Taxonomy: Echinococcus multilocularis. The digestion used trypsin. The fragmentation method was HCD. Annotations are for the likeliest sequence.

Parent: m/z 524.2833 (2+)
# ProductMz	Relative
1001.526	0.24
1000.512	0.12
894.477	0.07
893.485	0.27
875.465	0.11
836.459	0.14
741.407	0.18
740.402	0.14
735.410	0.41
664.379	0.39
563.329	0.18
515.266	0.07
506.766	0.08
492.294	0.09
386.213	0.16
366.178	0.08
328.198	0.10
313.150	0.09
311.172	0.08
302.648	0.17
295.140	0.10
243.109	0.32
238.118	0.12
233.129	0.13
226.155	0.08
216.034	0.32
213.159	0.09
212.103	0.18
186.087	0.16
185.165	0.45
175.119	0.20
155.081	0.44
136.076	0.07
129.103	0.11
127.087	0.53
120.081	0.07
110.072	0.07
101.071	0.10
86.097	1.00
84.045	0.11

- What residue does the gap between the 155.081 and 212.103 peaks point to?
  gap=57.022; residue=glycine (G); residue mass=57.021

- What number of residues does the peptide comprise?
  It has 11 residues.

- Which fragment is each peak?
  - 86.097: imm L/I
- 127.087: a2
- 155.081: b2
- 735.410: y7
- 664.379: y6
- 893.485: y9
- 175.119: y1
- 563.329: y5
- 212.103: b3
- 836.459: y8
- 875.465: y9-H2O
- 328.198: y3-NH3
- 295.140: b4-H2O
- 492.294: y4
- 313.150: b4
- 366.178: b5-H2O
- 120.081: imm F

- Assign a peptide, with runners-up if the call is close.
  GPGTATAFGLR
Confidence: very high
Alternative assignments: n/a

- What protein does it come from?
  Protein DJ 1 (EmuJ_000135900, A0A087VZH9), residues 153 to 163.